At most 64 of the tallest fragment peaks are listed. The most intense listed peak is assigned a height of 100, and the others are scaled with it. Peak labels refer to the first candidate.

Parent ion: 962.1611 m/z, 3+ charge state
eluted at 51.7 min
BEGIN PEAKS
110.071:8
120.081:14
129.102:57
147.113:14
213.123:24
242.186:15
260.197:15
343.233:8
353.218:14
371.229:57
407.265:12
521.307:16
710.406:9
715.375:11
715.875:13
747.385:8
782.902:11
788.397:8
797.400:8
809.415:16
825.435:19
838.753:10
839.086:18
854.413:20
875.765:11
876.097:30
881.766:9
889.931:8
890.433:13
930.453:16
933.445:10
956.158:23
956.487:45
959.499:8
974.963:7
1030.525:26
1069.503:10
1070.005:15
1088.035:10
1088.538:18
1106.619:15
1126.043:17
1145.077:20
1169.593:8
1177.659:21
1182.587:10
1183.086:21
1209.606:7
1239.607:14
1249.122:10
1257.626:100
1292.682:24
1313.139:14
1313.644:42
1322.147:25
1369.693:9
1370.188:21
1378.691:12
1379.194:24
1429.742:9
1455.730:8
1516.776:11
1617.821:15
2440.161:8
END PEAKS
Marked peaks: [(147.113, "y(1) +K"), (260.197, "y(2) +I"), (407.265, "y(3) +F"), (521.307, "y(4) +N"), (1106.619, "y(10)"), (1177.659, "y(11) +A"), (1292.682, "y(12) +D"), (1429.742, "y(13) +H"), (715.375, "y(13) 2+"), (1516.776, "y(14) +S"), (1617.821, "y(15) +T"), (809.415, "y(15) 2+"), (1030.525, "y(20) 2+"), (1088.035, "y(21) 2+ +D"), (1257.626, "y(24) 2+ +PEL"), (838.753, "y(24) 3+"), (1322.147, "y(25) 2+ +E"), (881.766, "y(25) 3+"), (1378.691, "y(26) 2+ +I"), (242.186, "b(2) +KI"), (371.229, "b(3) +E"), (710.406, "b(6) +PEL"), (825.435, "b(7) +D"), (1455.730, "b(14)"), (854.413, "b(16) 2+ +HD"), (889.931, "b(17) 2+ +A"), (933.445, "b(18) 2+ +S"), (1069.503, "b(21) 2+ +TNG"), (1126.043, "b(22) 2+ +L"), (1182.587, "b(23) 2+ +I"), (1239.607, "b(24) 2+ +N"), (1313.139, "b(25) 2+ +F"), (1369.693, "b(26) 2+ +I"), (129.102, "y(1)-H2O"), (1249.122, "y(24)-NH3 2+"), (1313.644, "y(25)-NH3 2+"), (1370.188, "y(26)-NH3 2+"), (353.218, "b(3)-H2O"), (974.963, "b(19)-H2O 2+"), (343.233, "a(3)"), (956.158, "p-H2O 3+"), (956.487, "p-NH3 3+"), (110.071, "imm. H"), (120.081, "imm. F"), (715.875, "y(13) 2+ isotope"), (839.086, "y(24) 3+ isotope"), (890.433, "b(17) 2+ isotope"), (1070.005, "b(21) 2+ isotope"), (1088.538, "y(21) 2+ isotope"), (1183.086, "b(23) 2+ isotope"), (1379.194, "y(26) 2+ isotope")]
Putative peptide: KIEPELDGSAQVTSHDASTNGLINFIK (very strong)
Calculated mass: 2883.4614 Da
Precursor error: +0.0 ppm
Share of listed intensity explained: 85%
Protein match: Glucose-6-phosphate isomerase (GPI, P06744)
Protein positions: 524-550
Taxon: Homo sapiens
Neutral mass: 2883.461 Da
Order not shown by the fragments: P4-L6, G8-V12, T19-G21

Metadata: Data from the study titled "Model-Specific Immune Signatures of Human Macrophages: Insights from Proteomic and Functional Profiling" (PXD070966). Organism of origin: Homo sapiens. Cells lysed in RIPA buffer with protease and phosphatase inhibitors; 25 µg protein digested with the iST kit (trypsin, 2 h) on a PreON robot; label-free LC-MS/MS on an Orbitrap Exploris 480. The sample: material: PBMC-derived macrophages; treatment: IFN-gamma; dose: 10 ng/mL; time: 48 h; medium: RPMI-1640 with 5% human serum and M-CSF. Proteins were cut into peptides with trypsin. Peptides were fragmented with HCD and the spectra were recorded on Orbitrap Exploris 480.